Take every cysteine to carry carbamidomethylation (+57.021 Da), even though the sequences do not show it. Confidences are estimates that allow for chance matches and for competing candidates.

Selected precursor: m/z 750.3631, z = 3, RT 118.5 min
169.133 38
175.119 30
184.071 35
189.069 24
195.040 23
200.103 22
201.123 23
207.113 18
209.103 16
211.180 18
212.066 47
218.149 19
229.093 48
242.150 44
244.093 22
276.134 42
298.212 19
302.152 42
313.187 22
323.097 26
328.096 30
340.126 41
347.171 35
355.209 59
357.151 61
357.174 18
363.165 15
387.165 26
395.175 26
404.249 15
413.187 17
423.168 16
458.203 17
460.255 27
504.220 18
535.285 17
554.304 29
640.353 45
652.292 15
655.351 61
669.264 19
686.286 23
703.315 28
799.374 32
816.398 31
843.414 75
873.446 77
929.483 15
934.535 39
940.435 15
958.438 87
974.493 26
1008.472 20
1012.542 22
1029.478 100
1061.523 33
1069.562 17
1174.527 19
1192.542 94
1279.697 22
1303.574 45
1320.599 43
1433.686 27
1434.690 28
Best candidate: NNQFQALIQYADGMTAQHAK
How sure: 99%
Modified residues: none | Molecular formula: C97H149N29O31S | Precursor error: -0.9 ppm | Share of listed intensity explained: 65% | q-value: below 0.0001 | Protein match: Polypyrimidine tract binding protein 1a (ptbp1a, A0A8C4GDF7) | Precursor neutral mass: 2248.067 Da
Fragment matches: 218.15 = y2; 355.21 = y3; 554.30 = y5; 655.35 = y6; 843.41 = y8; 958.44 = y9; 1029.48 = y10; 1192.54 = y11; 1320.60 = y12; 1433.69 = y13; 229.09 = b2; 357.15 = b3; 504.22 = b4; 703.32 = b6; 816.40 = b7; 929.48 = b8; 201.12 = y2-NH3; 940.44 = y9-H2O; 1174.53 = y11-H2O; 1303.57 = y12-NH3; 652.29 = y12-NH3++; 212.07 = b2-NH3; 340.13 = b3-NH3; 686.29 = b6-NH3; 799.37 = b7-NH3; 189.07 = int GM; 200.10 = int QA; 209.10 = int HA; 242.15 = int IQ; 244.09 = int ADG; 276.13 = int QF; 298.21 = int ALI; 313.19 = int QAL; 347.17 = int FQA; 363.17 = int QYA; 460.26 = int FQAL; 1434.69 = y13 M+1

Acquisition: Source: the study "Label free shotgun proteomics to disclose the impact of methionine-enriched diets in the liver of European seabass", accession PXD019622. Species: Dicentrarchus labrax. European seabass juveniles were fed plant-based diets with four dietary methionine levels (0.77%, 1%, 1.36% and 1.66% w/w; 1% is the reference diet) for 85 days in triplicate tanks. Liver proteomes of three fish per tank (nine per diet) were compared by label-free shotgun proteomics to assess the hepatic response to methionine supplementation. Sample conditions: material: liver; time: 85 days of feeding. Digestion protease: trypsin. Acquired on Q Exactive.